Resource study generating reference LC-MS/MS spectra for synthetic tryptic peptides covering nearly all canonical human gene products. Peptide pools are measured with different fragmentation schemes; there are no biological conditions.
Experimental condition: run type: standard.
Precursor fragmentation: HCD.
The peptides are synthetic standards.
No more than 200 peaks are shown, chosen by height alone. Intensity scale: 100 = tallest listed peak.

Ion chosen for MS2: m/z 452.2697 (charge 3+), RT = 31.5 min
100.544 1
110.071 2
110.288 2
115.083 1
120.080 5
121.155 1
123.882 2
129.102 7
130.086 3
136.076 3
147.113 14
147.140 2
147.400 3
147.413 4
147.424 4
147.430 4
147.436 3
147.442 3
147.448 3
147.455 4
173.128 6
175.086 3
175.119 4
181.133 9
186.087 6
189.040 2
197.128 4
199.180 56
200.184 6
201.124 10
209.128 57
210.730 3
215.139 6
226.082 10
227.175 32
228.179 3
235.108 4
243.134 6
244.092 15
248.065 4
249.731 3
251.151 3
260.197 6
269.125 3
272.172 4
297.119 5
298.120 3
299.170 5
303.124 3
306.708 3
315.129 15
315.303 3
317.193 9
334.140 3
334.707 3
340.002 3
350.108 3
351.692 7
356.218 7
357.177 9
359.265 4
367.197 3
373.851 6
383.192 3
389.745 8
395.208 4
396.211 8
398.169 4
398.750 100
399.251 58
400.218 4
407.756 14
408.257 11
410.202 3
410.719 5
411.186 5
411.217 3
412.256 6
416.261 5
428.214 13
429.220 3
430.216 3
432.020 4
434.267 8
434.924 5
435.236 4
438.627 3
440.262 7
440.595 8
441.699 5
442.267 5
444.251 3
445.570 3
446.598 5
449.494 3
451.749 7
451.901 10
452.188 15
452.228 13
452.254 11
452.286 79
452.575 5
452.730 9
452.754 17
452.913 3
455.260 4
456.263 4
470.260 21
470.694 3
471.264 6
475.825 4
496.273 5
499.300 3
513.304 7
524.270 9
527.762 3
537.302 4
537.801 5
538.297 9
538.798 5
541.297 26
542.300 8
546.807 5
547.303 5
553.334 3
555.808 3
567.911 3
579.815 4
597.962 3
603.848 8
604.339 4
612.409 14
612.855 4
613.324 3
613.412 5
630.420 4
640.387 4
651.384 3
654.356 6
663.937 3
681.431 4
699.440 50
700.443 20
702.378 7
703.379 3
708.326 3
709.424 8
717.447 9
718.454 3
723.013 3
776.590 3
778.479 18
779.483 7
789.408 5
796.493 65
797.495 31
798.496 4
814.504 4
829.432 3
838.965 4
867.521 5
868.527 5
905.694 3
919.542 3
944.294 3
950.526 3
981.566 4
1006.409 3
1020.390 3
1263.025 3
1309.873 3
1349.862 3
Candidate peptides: {"LLENAPSGTLVIK": 0.99}
Theoretical neutral mass: 1353.7868 Da
Precursor mass error: +0.4 ppm
Matched intensity: 52%
Residues whose order the peaks leave open: G8-L10
Peaks accounted for:
y1-H2O: 129.102
y1-NH3: 130.086
y1: 147.113
int NA: 186.087
int TL-H2O: 197.128
a2: 199.180
a2 13C: 200.184
int TL: 215.139
int EN-H2O: 226.082
b2: 227.175
b2 13C: 228.179
int LE: 243.134
int EN: 244.092
y2: 260.197
int ENA-H2O: 297.119
y6-H2O++: 306.708
int ENA: 315.129
b3: 356.218
int LEN: 357.177
y3: 359.265
y8-H2O++: 398.750
y8-H2O++ 13C: 399.251
y8++: 407.756
y8++ 13C: 408.257
int LENA: 428.214
int LENA 13C: 429.220
y9-H2O++: 434.267
a4: 442.267
prec-NH3+++: 446.598
b4: 470.260
b4 13C: 471.264
a5: 513.304
b5-NH3: 524.270
b5: 541.297
b5 13C: 542.300
y11-H2O++: 555.808
y6-H2O: 612.409
y6-H2O 13C: 613.412
y6: 630.420
y7-H2O: 699.440
y7-H2O 13C: 700.443
y7: 717.447
y7 13C: 718.454
y8-H2O: 796.493
y8-H2O 13C: 797.495
y8-H2O 13C2: 798.496
y8: 814.504
y9-H2O: 867.521
y9-H2O 13C: 868.527
y10-H2O: 981.566